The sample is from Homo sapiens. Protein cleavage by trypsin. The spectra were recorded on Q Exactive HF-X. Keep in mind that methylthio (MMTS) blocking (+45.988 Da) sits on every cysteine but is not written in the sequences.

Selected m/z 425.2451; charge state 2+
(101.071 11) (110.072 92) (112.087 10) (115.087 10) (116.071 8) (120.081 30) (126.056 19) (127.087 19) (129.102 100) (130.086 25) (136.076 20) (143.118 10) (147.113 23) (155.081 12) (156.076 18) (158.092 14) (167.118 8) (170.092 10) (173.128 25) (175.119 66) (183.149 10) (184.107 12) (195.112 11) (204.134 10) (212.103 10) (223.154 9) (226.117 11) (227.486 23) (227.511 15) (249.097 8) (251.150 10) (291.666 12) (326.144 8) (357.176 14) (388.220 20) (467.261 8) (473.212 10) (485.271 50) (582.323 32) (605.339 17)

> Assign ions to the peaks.
y1-H2O 129.10, y5 485.27, y6 582.32, y1-NH3 130.09, y1 147.11, y4 388.22, y6(2+) 291.67, y2 204.13, a2 143.12, y5-H2O 467.26

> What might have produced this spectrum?
LGPPPPSGK - 99%

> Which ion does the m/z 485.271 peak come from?
The peak at m/z 485.271 comes from y5, that is, the last 5 residues (PPSGK), charge 1+.

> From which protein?
Calcium load-activated calcium channel (TMCO1, Q9UM00), residues 229 to 237.

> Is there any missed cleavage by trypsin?
Missed sites: 0.

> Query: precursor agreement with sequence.
The calculated m/z is 425.2451, so the error is +0.1 ppm.